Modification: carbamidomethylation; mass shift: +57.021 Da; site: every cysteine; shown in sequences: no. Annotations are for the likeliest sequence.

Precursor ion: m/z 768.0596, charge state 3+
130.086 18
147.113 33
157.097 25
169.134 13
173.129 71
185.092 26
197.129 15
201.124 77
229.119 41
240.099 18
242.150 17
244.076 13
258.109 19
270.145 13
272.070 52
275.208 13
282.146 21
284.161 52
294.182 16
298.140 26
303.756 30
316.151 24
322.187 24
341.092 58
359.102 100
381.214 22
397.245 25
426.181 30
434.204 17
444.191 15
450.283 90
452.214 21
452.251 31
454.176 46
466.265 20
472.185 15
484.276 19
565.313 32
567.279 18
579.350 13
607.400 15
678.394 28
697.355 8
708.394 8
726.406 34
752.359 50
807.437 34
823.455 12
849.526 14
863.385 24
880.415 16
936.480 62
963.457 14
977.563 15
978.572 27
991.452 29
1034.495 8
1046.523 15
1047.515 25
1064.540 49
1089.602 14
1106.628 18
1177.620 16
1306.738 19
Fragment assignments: [(147.113, "y1+ +K"), (294.182, "y2+ +F"), (381.214, "y3+ +S"), (452.251, "y4+ +A"), (567.279, "y5+ +D"), (752.359, "y7+ +GQ"), (880.415, "y8+ +Q"), (185.092, "b2+ +SP"), (284.161, "b3+ +V"), (397.245, "b4+ +I"), (484.276, "b5+ +S"), (726.406, "b7+ +IE"), (823.455, "b8+ +P"), (130.086, "y1-NH3+"), (863.385, "y8-NH3+"), (991.452, "y9-NH3+"), (466.265, "b5-H2O+"), (579.350, "b6-H2O+"), (708.394, "b7-H2O+"), (1177.620, "b12-H2O+"), (157.097, "a2+"), (282.146, "internal PPS")]
Ranking:
  SPVISIEPPSSTVQQGQDASFK (99%)
Chemical formula: C100H160N26O36
Theoretical neutral mass: 2301.1489 Da
Share of listed intensity explained: 30%
Order not fixed by the main ion series: S1-P2, I6-E7, P9-Q14, G16-Q17

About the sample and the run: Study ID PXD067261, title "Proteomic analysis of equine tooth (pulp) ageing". Taxonomy: Equus caballus. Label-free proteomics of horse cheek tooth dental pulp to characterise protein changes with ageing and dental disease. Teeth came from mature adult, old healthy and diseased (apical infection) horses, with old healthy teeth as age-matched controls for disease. Sample conditions: material: dental pulp of cheek tooth; extract: guanidine hydrochloride extract. The sample was digested using trypsin. The mass spectrometer was Q Exactive HF.